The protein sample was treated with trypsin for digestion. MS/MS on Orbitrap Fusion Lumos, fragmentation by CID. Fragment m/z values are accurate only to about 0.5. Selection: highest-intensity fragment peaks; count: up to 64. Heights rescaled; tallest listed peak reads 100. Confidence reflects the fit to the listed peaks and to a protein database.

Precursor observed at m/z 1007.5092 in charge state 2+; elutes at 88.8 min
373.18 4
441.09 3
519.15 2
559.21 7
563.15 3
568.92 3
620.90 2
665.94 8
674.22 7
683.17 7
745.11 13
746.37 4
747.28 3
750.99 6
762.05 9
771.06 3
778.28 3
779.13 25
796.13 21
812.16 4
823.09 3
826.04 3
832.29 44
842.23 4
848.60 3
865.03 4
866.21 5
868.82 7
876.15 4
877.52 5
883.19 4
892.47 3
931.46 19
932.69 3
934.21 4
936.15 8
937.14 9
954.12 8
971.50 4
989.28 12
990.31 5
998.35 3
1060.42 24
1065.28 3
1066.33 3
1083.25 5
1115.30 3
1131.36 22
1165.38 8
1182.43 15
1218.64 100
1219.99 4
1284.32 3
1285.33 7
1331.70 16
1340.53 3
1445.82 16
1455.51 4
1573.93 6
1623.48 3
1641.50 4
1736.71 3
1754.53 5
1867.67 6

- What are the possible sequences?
  YNYQNISAEVSADSVLIK
Estimated probability: 99%

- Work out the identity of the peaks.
  373.18 → y3
559.21 → y5
674.22 → y6
745.11 → y7
832.29 → y8
931.46 → y9
1060.42 → y10
1131.36 → y11
1218.64 → y12
1331.70 → y13
1445.82 → y14
868.82 → y16++
441.09 → b3
568.92 → b4
683.17 → b5
796.13 → b6
883.19 → b7
954.12 → b8
1083.25 → b9
1182.43 → b10
1340.53 → b12
1455.51 → b13
1641.50 → b15
1754.53 → b16
1867.67 → b17
665.94 → b5-NH3
778.28 → b6-H2O
779.13 → b6-NH3
866.21 → b7-NH3
936.15 → b8-H2O
937.14 → b8-NH3
1065.28 → b9-H2O
1066.33 → b9-NH3
1165.38 → b10-NH3
1623.48 → b15-H2O
998.35 → prec-H2O++

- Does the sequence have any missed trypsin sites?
  It has none.

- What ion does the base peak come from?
  The peak at m/z 1218.64 is the ion y12, which here means the last 12 residues (SAEVSADSVLIK), charge 1+.